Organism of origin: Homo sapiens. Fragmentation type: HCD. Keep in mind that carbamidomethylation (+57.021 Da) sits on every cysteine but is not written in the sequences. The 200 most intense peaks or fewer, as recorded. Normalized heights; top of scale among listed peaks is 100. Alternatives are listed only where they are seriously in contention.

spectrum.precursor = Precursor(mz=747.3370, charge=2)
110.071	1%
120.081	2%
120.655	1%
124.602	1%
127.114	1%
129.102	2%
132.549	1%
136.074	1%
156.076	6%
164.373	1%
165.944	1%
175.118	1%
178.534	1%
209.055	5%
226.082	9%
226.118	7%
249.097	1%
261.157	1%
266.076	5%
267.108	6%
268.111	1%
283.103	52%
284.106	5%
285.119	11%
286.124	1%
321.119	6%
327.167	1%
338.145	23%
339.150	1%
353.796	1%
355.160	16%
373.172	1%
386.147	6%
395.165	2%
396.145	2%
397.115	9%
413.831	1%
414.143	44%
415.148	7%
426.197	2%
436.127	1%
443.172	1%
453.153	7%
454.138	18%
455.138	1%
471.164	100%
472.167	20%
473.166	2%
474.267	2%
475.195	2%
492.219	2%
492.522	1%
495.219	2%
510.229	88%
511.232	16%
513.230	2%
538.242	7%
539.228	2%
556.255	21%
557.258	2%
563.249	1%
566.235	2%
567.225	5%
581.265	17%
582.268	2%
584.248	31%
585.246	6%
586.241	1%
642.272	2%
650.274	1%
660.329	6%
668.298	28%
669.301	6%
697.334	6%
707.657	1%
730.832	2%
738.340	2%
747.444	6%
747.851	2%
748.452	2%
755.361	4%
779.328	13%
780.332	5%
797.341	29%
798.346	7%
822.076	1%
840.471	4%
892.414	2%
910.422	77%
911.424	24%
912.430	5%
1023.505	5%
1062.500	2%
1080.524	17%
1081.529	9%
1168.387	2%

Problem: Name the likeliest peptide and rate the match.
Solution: [-17.0265]-QNGMGIIESAPQEH - very high

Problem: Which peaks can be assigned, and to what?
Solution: {"110.071": "immonium H", "156.076": "y1+", "209.055": "b2-NH3+", "226.082": "b2+", "226.118": "int(PQ)", "266.076": "b3-NH3+", "267.108": "y2-H2O+", "268.111": "y2-H2O+ isotope", "283.103": "b3+", "284.106": "b3+ isotope", "285.119": "y2+", "286.124": "y2+ isotope", "355.160": "int(PQE)", "386.147": "a4+", "395.165": "y3-H2O+", "397.115": "b4-NH3+", "414.143": "b4+", "415.148": "b4+ isotope", "426.197": "int(APQE)", "443.172": "a5+", "453.153": "b5-H2O+", "454.138": "b5-NH3+", "455.138": "b5-NH3+ isotope", "471.164": "b5+", "472.167": "b5+ isotope", "473.166": "b5+ 2nd isotope", "492.219": "y4-H2O+", "510.229": "y4+", "511.232": "y4+ isotope", "556.255": "a6+", "557.258": "a6+ isotope", "566.235": "b6-H2O+", "567.225": "b6-NH3+", "581.265": "y5+", "582.268": "y5+ isotope", "584.248": "b6+", "585.246": "b6+ isotope", "668.298": "y6+", "669.301": "y6+ isotope", "697.334": "b7+", "779.328": "y7-H2O+", "780.332": "y7-H2O+ isotope", "797.341": "y7+", "798.346": "y7+ isotope", "892.414": "y8-H2O+", "910.422": "y8+", "911.424": "y8+ isotope", "912.430": "y8+ 2nd isotope", "1023.505": "y9+", "1080.524": "y10+", "1081.529": "y10+ isotope"}

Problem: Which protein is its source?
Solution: Putative ankyrin repeat domain-containing protein 26-like protein (ANKRD26P1, Q6NSI1), residues 302 to 315.